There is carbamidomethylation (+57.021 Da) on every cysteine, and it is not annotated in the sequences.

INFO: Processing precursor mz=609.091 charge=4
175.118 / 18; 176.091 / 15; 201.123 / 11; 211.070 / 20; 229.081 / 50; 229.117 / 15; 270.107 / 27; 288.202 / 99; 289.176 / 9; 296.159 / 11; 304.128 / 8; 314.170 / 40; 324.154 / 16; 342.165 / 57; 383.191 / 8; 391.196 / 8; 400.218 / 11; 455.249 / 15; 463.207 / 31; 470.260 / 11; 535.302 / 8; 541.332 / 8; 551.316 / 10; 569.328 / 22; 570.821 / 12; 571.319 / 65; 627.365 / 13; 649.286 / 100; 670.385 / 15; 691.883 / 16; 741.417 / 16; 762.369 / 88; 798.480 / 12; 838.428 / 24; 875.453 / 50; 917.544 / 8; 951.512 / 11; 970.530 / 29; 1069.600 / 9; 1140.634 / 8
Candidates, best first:
1. [Carbamyl]-AKDIVPGDIVEIAVGDKVPADIR (about even, 55%)
2. AK[Carbamyl]DIVPGDIVEIAVGDKVPADIR (less likely, 15%)
Localization is not certain.
Fragment assignments (top candidate):
m/z 288.202: y2
m/z 571.319: y5
m/z 314.170: int. EIA
m/z 970.530: y9
m/z 270.107: int. PGD
m/z 175.118: y1
m/z 691.883: y13++
m/z 741.417: y14++
m/z 670.385: y6
m/z 627.365: y12++
m/z 798.480: y7
m/z 570.821: y11++
m/z 400.218: int. VGDK
m/z 296.159: int. EIA-H2O
m/z 1069.600: y10
m/z 383.191: int. PGDI
m/z 1140.634: y11
m/z 535.302: y10++

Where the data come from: The sample is from Mus musculus. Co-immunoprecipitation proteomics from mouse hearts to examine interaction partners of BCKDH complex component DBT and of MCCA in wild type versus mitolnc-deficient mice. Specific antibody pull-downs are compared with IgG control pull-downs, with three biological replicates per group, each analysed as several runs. The digestion used trypsin. Spectra from Q Exactive, fragmentation method HCD.